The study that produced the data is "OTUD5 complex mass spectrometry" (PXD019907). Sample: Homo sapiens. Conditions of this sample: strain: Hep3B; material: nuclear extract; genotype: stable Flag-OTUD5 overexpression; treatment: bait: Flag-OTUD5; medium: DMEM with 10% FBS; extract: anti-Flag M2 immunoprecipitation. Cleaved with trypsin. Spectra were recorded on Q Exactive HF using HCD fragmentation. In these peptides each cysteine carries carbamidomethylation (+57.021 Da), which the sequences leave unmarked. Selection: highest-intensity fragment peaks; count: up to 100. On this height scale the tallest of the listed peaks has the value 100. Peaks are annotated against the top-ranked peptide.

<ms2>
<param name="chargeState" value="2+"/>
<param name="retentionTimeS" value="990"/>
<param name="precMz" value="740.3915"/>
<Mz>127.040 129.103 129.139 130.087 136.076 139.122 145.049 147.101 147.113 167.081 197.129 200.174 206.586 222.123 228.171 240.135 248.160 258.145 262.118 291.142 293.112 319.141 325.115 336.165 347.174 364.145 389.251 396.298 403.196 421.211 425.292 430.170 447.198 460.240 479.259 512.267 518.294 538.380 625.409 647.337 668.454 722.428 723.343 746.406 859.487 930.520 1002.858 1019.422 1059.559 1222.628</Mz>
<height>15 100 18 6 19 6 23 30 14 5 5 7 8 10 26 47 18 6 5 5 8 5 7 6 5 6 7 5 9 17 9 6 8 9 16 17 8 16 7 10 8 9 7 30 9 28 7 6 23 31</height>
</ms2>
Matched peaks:
147.11	y1 +K
389.25	y3 +NK
518.29	y4 +E
647.34	y5 +E
746.41	y6 +V
859.49	y7 +I
930.52	y8 +A
1059.56	y9 +E
1222.63	y10 +Y
258.15	b2 +EK
421.21	b3 +Y
129.10	y1-H2O
130.09	y1-NH3
240.14	b2-H2O
403.20	b3-H2O
136.08	immonium Y
Peptide matches:
1. EKYEAIVEENKK	99%
Modifications: none; Formula: C65H106N16O23; Monoisotopic mass: 1478.7617 Da; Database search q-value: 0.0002; Protein match: c-Myc-binding protein (MYCBP, Q99417); Organism: Homo sapiens; Observed mass: 1478.768 Da; Order not fixed by the main ion series: E1-K2, N10-K11